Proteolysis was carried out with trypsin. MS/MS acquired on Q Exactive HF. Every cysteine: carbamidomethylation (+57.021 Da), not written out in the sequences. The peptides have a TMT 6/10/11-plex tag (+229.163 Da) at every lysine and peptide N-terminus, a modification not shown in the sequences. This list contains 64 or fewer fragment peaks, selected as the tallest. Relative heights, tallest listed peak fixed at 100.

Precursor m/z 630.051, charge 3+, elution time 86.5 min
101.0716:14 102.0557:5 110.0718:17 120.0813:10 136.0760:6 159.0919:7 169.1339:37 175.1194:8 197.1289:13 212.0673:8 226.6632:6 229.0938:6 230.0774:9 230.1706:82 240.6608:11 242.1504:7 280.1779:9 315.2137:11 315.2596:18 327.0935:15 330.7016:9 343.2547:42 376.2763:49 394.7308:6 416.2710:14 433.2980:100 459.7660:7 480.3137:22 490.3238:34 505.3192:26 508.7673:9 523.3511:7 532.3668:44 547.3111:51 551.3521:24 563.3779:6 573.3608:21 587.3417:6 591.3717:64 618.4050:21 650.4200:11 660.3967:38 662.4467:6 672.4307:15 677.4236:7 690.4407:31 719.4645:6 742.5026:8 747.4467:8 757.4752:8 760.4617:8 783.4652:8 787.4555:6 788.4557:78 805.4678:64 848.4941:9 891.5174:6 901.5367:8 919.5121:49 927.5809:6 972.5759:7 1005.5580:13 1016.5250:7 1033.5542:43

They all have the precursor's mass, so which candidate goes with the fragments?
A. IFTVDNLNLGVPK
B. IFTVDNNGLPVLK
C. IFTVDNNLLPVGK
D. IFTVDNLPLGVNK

Choice C (IFTVDNNLLPVGK). Matched ions (b and y): 9 for A, 8 for B, 12 for C and 7 for D.

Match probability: 0.99
Explained peaks: 376.28 = y1 | 433.30 = y2 | 532.37 = y3 | 315.21 = y4²⁺ | 742.50 = y5 | 343.25 = b1 | 490.32 = b2 | 591.37 = b3 | 690.44 = b4 | 805.47 = b5 | 919.51 = b6 | 1033.55 = b7 | 416.27 = y2-NH3 | 573.36 = b3-H2O | 672.43 = b4-H2O | 787.46 = b5-H2O | 1016.53 = b7-NH3 | 315.26 = a1 | 563.38 = a3 | 662.45 = a4 | 891.52 = a6 | 1005.56 = a7 | 169.13 = internal PV-CO | 197.13 = internal PV | 229.09 = internal NN | 230.08 = internal DN | 120.08 = Imm-F | 230.17 = whole tag
Probable second peptide in the scan: SVMLQIAATELEK [z=3] - 505.32 = y2 | 547.31 = b3 | 618.41 = y3 | 660.40 = b4 | 747.45 = y4 | 788.46 = b5 | 848.49 = y5 | 901.54 = b6 | 972.58 = b7